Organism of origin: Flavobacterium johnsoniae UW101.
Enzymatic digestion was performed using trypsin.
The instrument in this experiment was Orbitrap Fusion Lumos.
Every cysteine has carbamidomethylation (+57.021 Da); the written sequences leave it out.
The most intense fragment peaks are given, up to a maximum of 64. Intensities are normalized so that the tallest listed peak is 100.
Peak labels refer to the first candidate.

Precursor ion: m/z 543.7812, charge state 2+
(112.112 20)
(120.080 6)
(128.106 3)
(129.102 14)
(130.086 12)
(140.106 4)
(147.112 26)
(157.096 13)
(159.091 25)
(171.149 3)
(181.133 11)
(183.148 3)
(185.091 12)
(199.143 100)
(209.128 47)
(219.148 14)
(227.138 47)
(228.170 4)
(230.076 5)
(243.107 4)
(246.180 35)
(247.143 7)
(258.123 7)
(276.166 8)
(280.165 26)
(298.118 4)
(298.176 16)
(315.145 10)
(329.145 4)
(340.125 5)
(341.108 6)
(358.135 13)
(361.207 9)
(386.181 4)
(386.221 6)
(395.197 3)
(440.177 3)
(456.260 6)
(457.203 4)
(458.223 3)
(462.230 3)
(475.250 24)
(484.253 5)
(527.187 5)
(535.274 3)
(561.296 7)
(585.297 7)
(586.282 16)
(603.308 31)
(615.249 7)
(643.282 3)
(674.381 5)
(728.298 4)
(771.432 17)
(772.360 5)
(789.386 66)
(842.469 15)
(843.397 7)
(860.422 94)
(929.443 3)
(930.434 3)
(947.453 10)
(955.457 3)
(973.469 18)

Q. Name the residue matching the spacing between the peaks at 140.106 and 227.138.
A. The separation is 87.032, consistent with serine (S) at residue mass 87.032.

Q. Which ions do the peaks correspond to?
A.
| m/z | ion |
|---|---|
| 112.11 | a1+ |
| 129.10 | y1-H2O+ |
| 130.09 | y1-NH3+ |
| 140.11 | b1+ |
| 147.11 | y1+ |
| 159.09 | imm(W) |
| 199.14 | a2+ |
| 209.13 | b2-H2O+ |
| 227.14 | b2+ |
| 228.17 | y2-H2O+ |
| 230.08 | internal ND |
| 243.11 | internal QN |
| 246.18 | y2+ |
| 258.12 | internal AW |
| 280.17 | b3-H2O+ |
| 298.18 | b3+ |
| 315.15 | internal WQ |
| 329.15 | internal NDV |
| 358.14 | internal QND |
| 361.21 | y3+ |
| 386.18 | internal AWQ |
| 395.20 | y6++ |
| 456.26 | a4+ |
| 457.20 | internal QNDV |
| 458.22 | y4-NH3+ |
| 475.25 | y4+ |
| 484.25 | b4+ |
| 585.30 | y5-H2O+ |
| 586.28 | y5-NH3+ |
| 603.31 | y5+ |
| 772.36 | y6-NH3+ |
| 789.39 | y6+ |
| 843.40 | y7-NH3+ |
| 860.42 | y7+ |
| 929.44 | y8-H2O+ |
| 930.43 | y8-NH3+ |
| 947.45 | y8+ |

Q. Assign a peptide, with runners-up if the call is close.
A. (+26.02)-LSAWQNDVK
Certainty: good
Competing matches: none in contention

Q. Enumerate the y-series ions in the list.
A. y1, y2, y3, y4, y5, y6, y7 and y8.

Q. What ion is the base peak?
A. The identity of the m/z 199.143 peak is a2+: the first 2 residues (LS), charge 1+, minus CO.

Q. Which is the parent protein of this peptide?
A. GldM (gldM, A5FIT0), residues 204 to 212.